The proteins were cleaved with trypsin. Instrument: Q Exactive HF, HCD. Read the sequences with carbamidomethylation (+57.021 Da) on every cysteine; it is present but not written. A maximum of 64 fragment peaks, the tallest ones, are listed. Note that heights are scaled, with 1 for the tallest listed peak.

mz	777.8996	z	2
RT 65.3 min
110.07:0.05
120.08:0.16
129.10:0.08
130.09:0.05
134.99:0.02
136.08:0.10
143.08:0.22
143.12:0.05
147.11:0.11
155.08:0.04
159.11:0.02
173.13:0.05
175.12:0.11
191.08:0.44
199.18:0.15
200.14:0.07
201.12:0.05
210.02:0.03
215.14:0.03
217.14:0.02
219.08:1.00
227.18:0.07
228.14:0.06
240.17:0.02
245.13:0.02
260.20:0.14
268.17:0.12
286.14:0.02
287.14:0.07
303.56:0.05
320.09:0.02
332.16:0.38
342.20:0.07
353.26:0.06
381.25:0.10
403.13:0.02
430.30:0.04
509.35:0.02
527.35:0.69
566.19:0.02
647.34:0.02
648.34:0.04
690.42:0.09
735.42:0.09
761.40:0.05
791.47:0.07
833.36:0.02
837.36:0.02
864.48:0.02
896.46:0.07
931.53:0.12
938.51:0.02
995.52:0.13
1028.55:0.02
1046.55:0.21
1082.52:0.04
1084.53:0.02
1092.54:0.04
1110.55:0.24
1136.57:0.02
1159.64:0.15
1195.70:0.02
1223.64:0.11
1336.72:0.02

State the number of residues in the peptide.
14 residues long.

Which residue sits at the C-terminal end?
Lysine, symbol K.

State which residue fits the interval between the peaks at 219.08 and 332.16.
Gap: 113.08 | Match: leucine or isoleucine (L/I) | Residue mass: 113.08

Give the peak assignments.
147.11 [y1], 260.20 [y2], 430.30 [y4], 527.35 [y5], 690.42 [y6], 791.47 [y7], 938.51 [y8], 995.52 [y9], 1110.55 [y10], 1223.64 [y11], 1336.72 [y12], 219.08 [b2], 332.16 [b3], 129.10 [y1-H2O], 130.09 [y1-NH3], 931.53 [y9-CH4SO], 1046.55 [y10-CH4SO], 1092.54 [y10-H2O], 1159.64 [y11-CH4SO], 191.08 [a2], 155.08 [internal-PG], 199.18 [internal-II-CO], 217.14 [internal-MI-CO], 227.18 [internal-II], 245.13 [internal-MI], 268.17 [internal-PGI], 286.14 [internal-IDG], 320.09 [internal-DGM[+15.9949]], 342.20 [internal-IID], 381.25 [internal-PGII], 136.08 [imm(Y)]

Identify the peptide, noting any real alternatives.
SMIIDGM[+15.9949]TYPGIIK
Confidence: firm, 99%

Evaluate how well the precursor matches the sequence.
Calculated m/z 777.8989 implies an error of +0.8 ppm.

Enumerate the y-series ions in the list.
y1, y2, y4, y5, y6, y7, y8, y9, y10, y11 and y12.

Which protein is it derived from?
Inter-alpha-trypsin inhibitor heavy chain H4 (ITIH4, Q14624), residues 83 to 96.